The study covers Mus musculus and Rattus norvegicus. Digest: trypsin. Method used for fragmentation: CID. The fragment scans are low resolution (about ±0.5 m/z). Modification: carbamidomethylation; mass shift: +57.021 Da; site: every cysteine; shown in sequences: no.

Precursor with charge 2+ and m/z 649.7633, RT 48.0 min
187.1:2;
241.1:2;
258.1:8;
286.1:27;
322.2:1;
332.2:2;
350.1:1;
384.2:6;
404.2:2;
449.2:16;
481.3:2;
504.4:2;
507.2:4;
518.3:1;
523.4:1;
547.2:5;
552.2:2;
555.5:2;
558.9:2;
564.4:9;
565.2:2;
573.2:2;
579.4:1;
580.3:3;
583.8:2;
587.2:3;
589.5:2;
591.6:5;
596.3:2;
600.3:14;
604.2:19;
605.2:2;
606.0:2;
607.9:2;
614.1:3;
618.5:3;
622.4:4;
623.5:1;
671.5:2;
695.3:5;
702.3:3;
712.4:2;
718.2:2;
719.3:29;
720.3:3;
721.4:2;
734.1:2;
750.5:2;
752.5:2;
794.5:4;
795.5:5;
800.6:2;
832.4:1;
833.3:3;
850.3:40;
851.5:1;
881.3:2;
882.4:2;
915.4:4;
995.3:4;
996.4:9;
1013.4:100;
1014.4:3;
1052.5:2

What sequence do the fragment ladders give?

The precursor has m/z 649.7633 and charge 2+, which gives a neutral mass of 1297.512 Da.

y series from the C-terminal end, starting value H2O + H+ (19.018):
y 384.2: +365.2 = unidentified residues
y 547.2: +163.0 = Y
y 604.2: +57.0 = G
y 719.3: +115.1 = D
y 850.3: +131.0 = M
y 1013.4: +163.1 = Y
Step from the final y ion to the whole peptide (MH+): 285.1 = a gap (could be E + R, or V + W, in either order)

b ions in order from the N-terminus, measured from a proton (1.007):
b2 286.1: +285.1 = a gap (could be E + R, or V + W, in either order)
b3 449.2: +163.1 = Y
b4 580.3: +131.1 = M
b5 695.3: +115.0 = D
b6 752.5: +57.2 = G
b7 915.4: +162.9 = Y
b8 1052.5: +137.1 = H
Delta mass, final b ion to full peptide (MH+ minus water): 228.0 = a gap (could be D + L/I, or E + V, or M + P, or N + N, in either order)

Partial sequence: <285.1>YMDGYH<228.0>.

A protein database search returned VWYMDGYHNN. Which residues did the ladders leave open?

Gap 285.1 -> VW (285.148)
Gap 228.0 -> NN (228.086)
Peptide mass: 1297.519 Da (calculated).

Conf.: 99%
Peak identities: 1013.4 (y8), 850.3 (y7), 719.3 (y6), 286.1 (b2), 604.2 (y5), 449.2 (b3), 600.3 (y9++), 996.4 (y8-NH3), 258.1 (a2), 384.2 (y3), 695.3 (b5), 547.2 (y4), 915.4 (b7), 507.2 (y8++), 995.3 (y8-H2O), 720.3 (y6 isotope), 580.3 (b4), 1014.4 (y8 isotope), 833.3 (y7-NH3), 702.3 (y6-NH3), 587.2 (y5-NH3), 552.2 (a4), 1052.5 (b8), 752.5 (b6), 605.2 (y5 isotope), 851.5 (y7 isotope)